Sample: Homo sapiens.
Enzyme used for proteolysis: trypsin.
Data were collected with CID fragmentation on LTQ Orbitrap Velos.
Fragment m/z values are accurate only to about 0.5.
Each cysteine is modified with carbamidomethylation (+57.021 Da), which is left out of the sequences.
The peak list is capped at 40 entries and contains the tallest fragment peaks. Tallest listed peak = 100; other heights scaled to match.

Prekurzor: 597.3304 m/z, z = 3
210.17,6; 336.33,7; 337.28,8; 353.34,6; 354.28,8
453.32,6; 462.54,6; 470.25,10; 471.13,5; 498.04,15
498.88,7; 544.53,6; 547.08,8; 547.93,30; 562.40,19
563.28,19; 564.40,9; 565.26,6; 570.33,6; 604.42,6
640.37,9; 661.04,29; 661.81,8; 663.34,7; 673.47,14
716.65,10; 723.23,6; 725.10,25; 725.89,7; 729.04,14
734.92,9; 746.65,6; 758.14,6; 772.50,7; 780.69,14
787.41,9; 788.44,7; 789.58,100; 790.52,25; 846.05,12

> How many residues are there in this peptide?
Length: 15 residues.

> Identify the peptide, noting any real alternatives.
1. VLEQLIVAHFPM(+15.99)QSR(+6.02) [0.99]

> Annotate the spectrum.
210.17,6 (none); 336.33,7 (none); 337.28,8 (none); 353.34,6 (none); 354.28,8 (none)
453.32,6 (b4-NH3+); 462.54,6 (none); 470.25,10 (b4+); 471.13,5 (none); 498.04,15 (none)
498.88,7 (none); 544.53,6 (none); 547.08,8 (none); 547.93,30 (y9++); 562.40,19 (none)
563.28,19 (none); 564.40,9 (none); 565.26,6 (none); 570.33,6 (none); 604.42,6 (y10++)
640.37,9 (y5+); 661.04,29 (y11++); 661.81,8 (none); 663.34,7 (none); 673.47,14 (none)
716.65,10 (none); 723.23,6 (none); 725.10,25 (y12++); 725.89,7 (none); 729.04,14 (none)
734.92,9 (none); 746.65,6 (none); 758.14,6 (none); 772.50,7 (none); 780.69,14 (none)
787.41,9 (y6+); 788.44,7 (none); 789.58,100 (y13++); 790.52,25 (none); 846.05,12 (y14++)

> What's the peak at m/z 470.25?
At m/z 470.25 the ion is b4+, which denotes the first 4 residues (VLEQ), charge 1+.

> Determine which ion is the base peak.
m/z 789.58 is labelled y13++, which refers to the last 13 residues (EQLIVAHFPMQSR), charge 2+.

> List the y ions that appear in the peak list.
y5, y6, y9, y10, y11, y12, y13 and y14.